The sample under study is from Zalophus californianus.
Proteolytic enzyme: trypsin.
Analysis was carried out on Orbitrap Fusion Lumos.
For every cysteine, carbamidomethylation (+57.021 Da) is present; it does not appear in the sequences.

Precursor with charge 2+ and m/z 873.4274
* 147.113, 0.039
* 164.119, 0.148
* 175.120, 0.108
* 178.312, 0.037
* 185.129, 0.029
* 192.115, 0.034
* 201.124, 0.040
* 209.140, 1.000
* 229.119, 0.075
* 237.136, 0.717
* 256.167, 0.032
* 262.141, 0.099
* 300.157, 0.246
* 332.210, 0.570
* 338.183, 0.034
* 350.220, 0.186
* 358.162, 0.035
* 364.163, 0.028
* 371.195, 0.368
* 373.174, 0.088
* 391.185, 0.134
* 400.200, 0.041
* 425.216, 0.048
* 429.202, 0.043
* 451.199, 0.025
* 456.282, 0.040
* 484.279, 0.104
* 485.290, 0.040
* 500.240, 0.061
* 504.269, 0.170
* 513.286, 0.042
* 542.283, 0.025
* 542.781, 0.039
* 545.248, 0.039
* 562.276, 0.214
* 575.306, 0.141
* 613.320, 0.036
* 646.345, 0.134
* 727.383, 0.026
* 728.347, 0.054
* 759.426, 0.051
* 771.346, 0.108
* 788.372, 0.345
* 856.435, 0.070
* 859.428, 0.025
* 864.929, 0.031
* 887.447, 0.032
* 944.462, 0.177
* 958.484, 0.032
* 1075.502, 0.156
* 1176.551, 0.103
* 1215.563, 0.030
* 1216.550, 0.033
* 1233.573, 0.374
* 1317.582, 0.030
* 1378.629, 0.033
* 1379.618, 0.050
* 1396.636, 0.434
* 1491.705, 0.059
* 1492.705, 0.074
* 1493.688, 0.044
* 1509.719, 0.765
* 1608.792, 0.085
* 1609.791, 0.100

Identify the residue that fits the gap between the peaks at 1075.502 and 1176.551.
The spacing comes out at 101.049. That corresponds to threonine (T), residue mass 101.048.

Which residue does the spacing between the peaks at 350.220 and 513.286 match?
Gap 163.066: tyrosine (Y), residue mass 163.063.

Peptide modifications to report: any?
None to report.

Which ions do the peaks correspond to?
y1 175.120, y2 338.183, y3 425.216, y4 562.276, y6 788.372, y7 887.447, y8 944.462, y9 1075.502, y10 1176.551, y11 1233.573, y12 1396.636, y13 1509.719, y14 1608.792, b2 237.136, b3 350.220, b4 513.286, b9 958.484, y4-NH3 545.248, y6-NH3 771.346, y11-H2O 1215.563, y11-NH3 1216.550, y12-H2O 1378.629, y12-NH3 1379.618, y13-H2O 1491.705, y13-NH3 1492.705, b3-H2O 332.210, a2 209.140, a4 485.290, int PEH 364.163, int PEHS 451.199, y14 isotope 1609.791

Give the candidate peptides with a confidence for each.
HVLYGTMGVPEHSYR
Est. probability: 0.99

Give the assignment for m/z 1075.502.
For m/z 1075.502, the assignment is y9: the last 9 residues (MGVPEHSYR), charge 1+.

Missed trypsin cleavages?
None present.

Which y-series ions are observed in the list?
y1, y2, y3, y4, y6, y7, y8, y9, y10, y11, y12, y13 and y14.

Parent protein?
Thy-1 membrane glycoprotein (THY1, A0A6J2BSW6), residues 61 to 75.